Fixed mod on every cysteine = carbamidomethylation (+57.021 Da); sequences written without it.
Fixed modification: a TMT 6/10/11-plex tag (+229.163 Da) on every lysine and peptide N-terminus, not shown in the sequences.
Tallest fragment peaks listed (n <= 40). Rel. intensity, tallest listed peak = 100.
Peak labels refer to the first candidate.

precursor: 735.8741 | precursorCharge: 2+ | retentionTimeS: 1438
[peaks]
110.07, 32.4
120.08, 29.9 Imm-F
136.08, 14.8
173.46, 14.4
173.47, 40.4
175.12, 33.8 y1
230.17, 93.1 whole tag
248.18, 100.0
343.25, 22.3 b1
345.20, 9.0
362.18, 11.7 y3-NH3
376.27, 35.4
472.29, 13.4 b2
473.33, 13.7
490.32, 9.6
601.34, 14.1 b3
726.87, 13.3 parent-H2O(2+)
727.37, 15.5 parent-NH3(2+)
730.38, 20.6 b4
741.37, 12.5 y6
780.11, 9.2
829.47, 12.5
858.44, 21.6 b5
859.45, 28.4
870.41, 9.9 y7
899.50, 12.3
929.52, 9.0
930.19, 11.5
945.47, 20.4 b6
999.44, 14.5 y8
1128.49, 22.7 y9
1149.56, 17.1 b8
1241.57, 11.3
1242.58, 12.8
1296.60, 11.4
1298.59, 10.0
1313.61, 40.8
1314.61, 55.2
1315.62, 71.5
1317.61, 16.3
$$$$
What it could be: {"LEEEQSFGFR": "99%"}
Mods: only the fixed ones | Elemental formula: C63[13C]4H100N15[15N]O21 | Source protein: Uncharacterized protein (CTHT_0064040, G0SEK2) | Species: Chaetomium thermophilum | Neutral mass: 1469.734 Da

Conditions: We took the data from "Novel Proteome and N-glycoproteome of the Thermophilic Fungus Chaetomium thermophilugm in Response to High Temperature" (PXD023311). The biological source of the sample is Thermochaetoides thermophila. Experimental condition: strain: CGMCC 3.17990; material: mycelium; medium: CCM medium; time: 3 days growth; temperature: 30, 50 and 55 °C mixed in one TMT set; fraction: 7. Proteins were proteolysed with trypsin. Mass spectrometer Q Exactive Plus, fragmentation HCD.